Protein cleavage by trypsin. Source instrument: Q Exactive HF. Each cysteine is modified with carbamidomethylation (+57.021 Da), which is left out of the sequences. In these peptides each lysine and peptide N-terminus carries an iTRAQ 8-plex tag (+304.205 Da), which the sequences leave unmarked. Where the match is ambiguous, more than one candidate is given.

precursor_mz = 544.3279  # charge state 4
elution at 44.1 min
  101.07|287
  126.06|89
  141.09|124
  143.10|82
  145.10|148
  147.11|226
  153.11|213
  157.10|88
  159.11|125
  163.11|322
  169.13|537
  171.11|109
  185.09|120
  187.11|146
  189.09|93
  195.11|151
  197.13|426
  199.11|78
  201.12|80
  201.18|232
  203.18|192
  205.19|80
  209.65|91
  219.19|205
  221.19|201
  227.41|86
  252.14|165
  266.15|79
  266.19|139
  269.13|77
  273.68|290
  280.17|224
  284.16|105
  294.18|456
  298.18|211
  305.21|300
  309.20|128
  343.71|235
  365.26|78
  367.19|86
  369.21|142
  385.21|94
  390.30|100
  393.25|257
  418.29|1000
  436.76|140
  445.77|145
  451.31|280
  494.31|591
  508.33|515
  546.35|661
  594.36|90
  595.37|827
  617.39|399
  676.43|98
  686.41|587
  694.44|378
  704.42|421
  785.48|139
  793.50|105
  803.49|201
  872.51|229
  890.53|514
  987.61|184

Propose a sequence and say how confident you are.
LQASVSPVTPPVVSGK
Certainty: 99%

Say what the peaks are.
101.07: imm(Q)
157.10: internal SP-CO
169.13: internal PV-CO
171.11: internal TP-CO
185.09: internal SP
187.11: internal SV
195.11: internal PP
197.13: internal PV
199.11: internal TP
201.12: internal VT
266.15: internal VSP-H2O
280.17: internal PVT-H2O
284.16: internal VSP
294.18: internal PPV
298.18: internal PVT
305.21: whole tag
385.21: internal SPVT
390.30: a(1)
393.25: internal PPVV
418.29: b(1)
451.31: y(1)
494.31: y(7)^2
508.33: y(2)
546.35: b(2)
594.36: y(9)^2
595.37: y(3)
617.39: b(3)
676.43: y(4)-H2O
686.41: y(11)^2
694.44: y(4)
704.42: b(4)
785.48: b(5)-H2O
793.50: y(5)
803.49: b(5)
872.51: b(6)-H2O
890.53: b(6)
987.61: y(7)

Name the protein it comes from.
Collagen alpha-3(VI) chain (COL6A3, A0A452F573), residues 1215 to 1230; number of other genes with the same peptide: 3.

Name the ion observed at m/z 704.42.
For m/z 704.42, the assignment is b(4): the first 4 residues (LQAS), charge 1+.

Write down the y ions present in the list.
y1, y2, y3, y4, y5, y7, y9 and y11.

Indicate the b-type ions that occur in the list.
b1, b2, b3, b4, b5 and b6.